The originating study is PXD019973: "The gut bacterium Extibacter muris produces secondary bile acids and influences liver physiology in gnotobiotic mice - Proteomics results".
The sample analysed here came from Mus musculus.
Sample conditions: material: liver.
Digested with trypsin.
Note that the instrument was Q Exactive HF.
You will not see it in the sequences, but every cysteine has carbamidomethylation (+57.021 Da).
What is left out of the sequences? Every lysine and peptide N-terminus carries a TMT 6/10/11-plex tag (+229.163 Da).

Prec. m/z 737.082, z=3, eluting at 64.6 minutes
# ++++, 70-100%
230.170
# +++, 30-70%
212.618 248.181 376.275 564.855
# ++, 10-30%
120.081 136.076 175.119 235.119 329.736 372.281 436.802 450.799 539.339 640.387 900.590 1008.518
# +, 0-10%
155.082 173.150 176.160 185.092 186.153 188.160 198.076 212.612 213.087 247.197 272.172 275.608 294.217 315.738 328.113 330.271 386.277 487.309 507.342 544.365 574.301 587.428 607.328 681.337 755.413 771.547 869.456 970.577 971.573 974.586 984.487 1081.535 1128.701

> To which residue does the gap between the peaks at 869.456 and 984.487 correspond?
The gap amounts to 115.031; the matching residue is aspartate (D) at residue mass 115.027.

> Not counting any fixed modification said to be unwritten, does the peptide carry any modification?
No modification to report.

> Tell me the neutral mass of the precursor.
M = (m/z − 1.00728) × 3 = 2208.224 Da.

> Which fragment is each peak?
136.076: Y immonium
185.092: internal-DP-28
213.087: internal-DP
230.170: cleaved tag
294.217: b1^2
328.113: internal-DPD
329.736: b2^2
376.275: y1
386.277: b3^2
450.799: b4^2
507.342: b5^2
539.339: y2
564.855: b6^2
587.428: b1
640.387: y3
755.413: y4
771.547: b3
869.456: y5
900.590: b4
984.487: y6
1081.535: y7
1128.701: b6

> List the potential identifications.
KALELDPDNDTYK
Match confidence: 99%
Other possibilities: nothing close

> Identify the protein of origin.
Small glutamine-rich tetratricopeptide repeat-containing protein alpha (Sgta, Q8BJU0), residues 185 to 197.

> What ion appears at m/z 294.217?
Ion b1^2 is the peak at m/z 294.217: the first residue (K), charge 2+.

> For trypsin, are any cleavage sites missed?
The chain stayed uncut after K1, which makes 1.

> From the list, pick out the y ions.
y1, y2, y3, y4, y5, y6 and y7.